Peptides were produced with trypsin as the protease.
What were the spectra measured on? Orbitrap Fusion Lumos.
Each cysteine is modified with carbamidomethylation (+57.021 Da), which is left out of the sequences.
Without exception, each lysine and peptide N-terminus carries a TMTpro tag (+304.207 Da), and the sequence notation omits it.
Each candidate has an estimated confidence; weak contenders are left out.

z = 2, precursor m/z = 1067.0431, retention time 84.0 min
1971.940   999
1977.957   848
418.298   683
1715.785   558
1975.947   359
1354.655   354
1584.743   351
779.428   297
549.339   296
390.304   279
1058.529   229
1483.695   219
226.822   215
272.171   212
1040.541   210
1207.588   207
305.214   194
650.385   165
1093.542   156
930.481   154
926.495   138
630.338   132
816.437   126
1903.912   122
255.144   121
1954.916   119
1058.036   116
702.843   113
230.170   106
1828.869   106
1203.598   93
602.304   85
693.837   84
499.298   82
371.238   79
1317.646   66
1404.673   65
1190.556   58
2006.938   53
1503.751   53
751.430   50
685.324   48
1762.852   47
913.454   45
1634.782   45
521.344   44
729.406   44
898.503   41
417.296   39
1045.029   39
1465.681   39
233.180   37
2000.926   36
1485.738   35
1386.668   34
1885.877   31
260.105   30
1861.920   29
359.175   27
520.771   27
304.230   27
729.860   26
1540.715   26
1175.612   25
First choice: LMTEFNYNSVMQVPR [0.99]
Modifications: only the fixed ones; Monoisotopic mass: 2132.0719 Da; Precursor error: -0.1 ppm; Share of listed intensity explained: 64%; Neutral mass: 2132.072 Da; Residues the ladder does not order: P14-R15
Ion assignments:
1971.940   999 ?
1977.957   848 ?
418.298   683 b1
1715.785   558 y14
1975.947   359 ?
1354.655   354 y11
1584.743   351 y13
779.428   297 b4
549.339   296 b2
390.304   279 a1
1058.529   229 p-NH3^2
1483.695   219 y12
226.822   215 ?
272.171   212 y2
1040.541   210 b6
1207.588   207 y10
305.214   194 whole tag
650.385   165 b3
1093.542   156 y9
930.481   154 y8
926.495   138 b5
630.338   132 y5
816.437   126 y7
1903.912   122 ?
255.144   121 y2-NH3
1954.916   119 ?
1058.036   116 p-H2O^2
702.843   113 ?
230.170   106 ?
1828.869   106 ?
1203.598   93 b7
602.304   85 ?
693.837   84 ?
499.298   82 y4
371.238   79 y3
1317.646   66 b8
1404.673   65 b9
1190.556   58 y10-NH3
2006.938   53 ?
1503.751   53 b10
751.430   50 a4
685.324   48 ?
1762.852   47 b12
913.454   45 y8-NH3
1634.782   45 b11
521.344   44 a2
729.406   44 y6
898.503   41 a5
417.296   39 ?
1045.029   39 ?
1465.681   39 y12-H2O
233.180   37 ?
2000.926   36 ?
1485.738   35 b10-H2O
1386.668   34 b9-H2O
1885.877   31 ?
260.105   30 MQ internal
1861.920   29 b13
359.175   27 VMQ internal
520.771   27 ?
304.230   27 ?
729.860   26 ?
1540.715   26 ?
1175.612   25 a7